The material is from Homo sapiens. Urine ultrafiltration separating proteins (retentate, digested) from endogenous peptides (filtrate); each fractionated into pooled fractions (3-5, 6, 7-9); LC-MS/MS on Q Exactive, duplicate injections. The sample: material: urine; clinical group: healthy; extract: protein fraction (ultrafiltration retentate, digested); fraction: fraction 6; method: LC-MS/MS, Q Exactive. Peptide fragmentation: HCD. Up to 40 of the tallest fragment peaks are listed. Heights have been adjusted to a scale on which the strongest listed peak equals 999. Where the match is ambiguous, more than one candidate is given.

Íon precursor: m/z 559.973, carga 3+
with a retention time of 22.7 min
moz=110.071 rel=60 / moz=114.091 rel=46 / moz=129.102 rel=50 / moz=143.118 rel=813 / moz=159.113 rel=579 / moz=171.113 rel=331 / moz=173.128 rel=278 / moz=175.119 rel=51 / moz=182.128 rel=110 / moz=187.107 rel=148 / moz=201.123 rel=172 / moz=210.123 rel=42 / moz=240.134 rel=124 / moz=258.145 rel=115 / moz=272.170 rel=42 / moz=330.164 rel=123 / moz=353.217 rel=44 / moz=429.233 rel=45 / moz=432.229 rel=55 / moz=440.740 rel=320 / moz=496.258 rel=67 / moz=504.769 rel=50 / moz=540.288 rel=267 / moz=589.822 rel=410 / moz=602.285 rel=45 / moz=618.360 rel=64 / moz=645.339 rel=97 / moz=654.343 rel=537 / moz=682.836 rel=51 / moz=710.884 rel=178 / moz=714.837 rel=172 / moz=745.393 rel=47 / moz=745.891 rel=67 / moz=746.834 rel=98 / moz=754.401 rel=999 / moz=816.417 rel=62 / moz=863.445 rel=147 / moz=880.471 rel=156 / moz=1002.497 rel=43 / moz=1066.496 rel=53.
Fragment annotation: 175.119 -> y1 +R; 272.170 -> y2 +P; 880.471 -> y8; 440.740 -> y8++; 504.769 -> y9++ +Q; 540.288 -> y10++ +A; 589.822 -> y11++ +V; 654.343 -> y12++ +E; 710.884 -> y13++ +L; 754.401 -> y14++ +S; 171.113 -> b2 +AV; 258.145 -> b3 +S; 863.445 -> y8-NH3; 432.229 -> y8-NH3++; 496.258 -> y9-NH3++; 645.339 -> y12-H2O++; 745.393 -> y14-H2O++; 745.891 -> y14-NH3++; 240.134 -> b3-H2O; 353.217 -> b4-H2O; 143.118 -> a2; 159.113 -> internal VS-CO; 173.128 -> internal SL-CO; 187.107 -> internal VS; 201.123 -> internal SL; 330.164 -> internal SLE; 429.233 -> internal VSLE
Proposed peptide: AVSLEVAQPGPSNRPR, confident
Modified residues: none | Chemical formula: C71H120N24O23 | Share of listed intensity explained: 87% | Bond coverage: 9 of 15 | From protein: Basement membrane-specific heparan sulfate proteoglycan core protein (HSPG2, P98160) | Taxon: Homo sapiens | Measured neutral mass: 1676.897 Da | Residues whose order the peaks leave open: A1-V2, P9-R14